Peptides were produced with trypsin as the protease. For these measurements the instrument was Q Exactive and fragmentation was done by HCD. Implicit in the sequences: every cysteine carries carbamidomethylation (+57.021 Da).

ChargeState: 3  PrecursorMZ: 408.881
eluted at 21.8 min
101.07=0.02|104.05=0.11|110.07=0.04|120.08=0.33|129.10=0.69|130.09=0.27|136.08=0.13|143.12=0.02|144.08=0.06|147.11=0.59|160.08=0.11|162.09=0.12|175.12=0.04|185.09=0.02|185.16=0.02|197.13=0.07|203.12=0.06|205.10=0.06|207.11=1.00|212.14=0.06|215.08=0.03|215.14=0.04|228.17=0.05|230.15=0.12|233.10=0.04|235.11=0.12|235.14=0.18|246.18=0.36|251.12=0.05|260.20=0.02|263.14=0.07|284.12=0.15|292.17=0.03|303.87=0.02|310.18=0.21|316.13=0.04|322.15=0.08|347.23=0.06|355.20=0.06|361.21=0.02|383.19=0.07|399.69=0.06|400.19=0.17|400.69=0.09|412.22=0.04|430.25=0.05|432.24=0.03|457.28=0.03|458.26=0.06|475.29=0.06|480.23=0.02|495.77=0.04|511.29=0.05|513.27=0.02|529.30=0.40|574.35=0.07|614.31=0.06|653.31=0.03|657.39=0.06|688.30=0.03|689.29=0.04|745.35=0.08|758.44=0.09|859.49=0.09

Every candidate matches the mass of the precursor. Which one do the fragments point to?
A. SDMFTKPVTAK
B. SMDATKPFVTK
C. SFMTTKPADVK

SFMTTKPADVK, option C. Ion types: b and y; matched: 1 for A, 2 for B and 11 for C.

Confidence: 0.99
Interpreted peaks:
y1 147.11
y2 246.18
y3 361.21
y4 432.24
y5 529.30
y6 657.39
y7 758.44
y8 859.49
y8^2 430.25
y9^2 495.77
b2 235.11
y1-H2O 129.10
y1-NH3 130.09
y2-H2O 228.17
y5-H2O 511.29
a2 207.11
internal MT-CO 205.10
internal TK-H2O 212.14
internal MT-H2O 215.08
internal TK 230.15
internal MT 233.10
internal PAD 284.12
internal PADV 383.19
internal KPAD 412.22
M immonium 104.05
F immonium 120.08